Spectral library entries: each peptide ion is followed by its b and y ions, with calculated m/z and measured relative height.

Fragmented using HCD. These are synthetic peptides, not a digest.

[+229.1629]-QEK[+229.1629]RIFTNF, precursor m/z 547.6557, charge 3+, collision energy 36
```text
120.081 [100] = imm. F
166.086 [37] = y1
487.271 [35] = b2
577.848 [35] = y7++
422.768 [34] = b3++
738.440 [34] = b8++
358.229 [26] = b1
681.419 [23] = b7++
280.129 [15] = y2
500.819 [15] = b4++
642.369 [15] = y8++
630.895 [13] = b6++
557.361 [6] = b5++
797.430 [6] = y6
381.177 [5] = y3
```

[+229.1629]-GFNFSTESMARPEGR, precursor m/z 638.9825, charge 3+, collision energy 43
```text
548.303 [100] = b3
232.140 [71] = y2
458.236 [65] = y4
434.260 [35] = b2
695.371 [30] = b4
175.119 [29] = y1
452.227 [27] = y8++
287.192 [21] = b1
782.403 [18] = b5
1012.494 [8] = b7
883.451 [7] = b6
684.322 [6] = y12++
729.356 [6] = b11++
870.914 [6] = b14++
1099.526 [5] = b8
361.183 [4] = y3
567.272 [4] = y10++
610.788 [4] = y11++
741.344 [4] = y13++
229.622 [3] = y4++
343.191 [3] = y6++
516.748 [3] = y9++
408.711 [2] = y7++
614.337 [2] = y5
```

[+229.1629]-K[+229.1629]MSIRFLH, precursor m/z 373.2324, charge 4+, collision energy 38
```text
156.077 [100] = y1
358.900 [64] = b5+++
403.254 [34] = b3++
294.218 [18] = b1++
459.796 [18] = b4++
359.738 [15] = b2++
407.923 [12] = b6+++
269.161 [5] = y2
445.618 [5] = b7+++
772.446 [3] = y6
903.487 [3] = y7
416.229 [2] = y3
537.847 [2] = b5++
572.330 [2] = y4
611.381 [2] = b6++
685.414 [2] = y5
386.727 [1] = y6++
```

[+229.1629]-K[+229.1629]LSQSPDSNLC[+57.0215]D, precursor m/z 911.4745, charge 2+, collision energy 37
```text
607.861 [100] = b7++
708.398 [95] = b9++
651.377 [41] = b8++
294.075 [37] = y2
587.428 [29] = b1
915.603 [24] = b4
1002.635 [21] = b5
764.940 [15] = b10++
700.512 [12] = b2
1214.714 [10] = b7
787.544 [9] = b3
1415.789 [6] = b9
820.314 [4] = y7
844.956 [3] = b11++
1301.747 [3] = b8
134.045 [2] = y1
```

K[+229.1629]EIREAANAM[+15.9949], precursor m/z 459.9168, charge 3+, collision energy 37
```text
571.330 [100] = b8++
166.053 [44] = y1
487.308 [44] = b2
514.309 [26] = b7++
478.790 [19] = b6++
443.271 [11] = b5++
606.849 [11] = b9++
237.090 [9] = y2
600.392 [7] = b3
378.750 [5] = b4++
1141.653 [3] = b8
```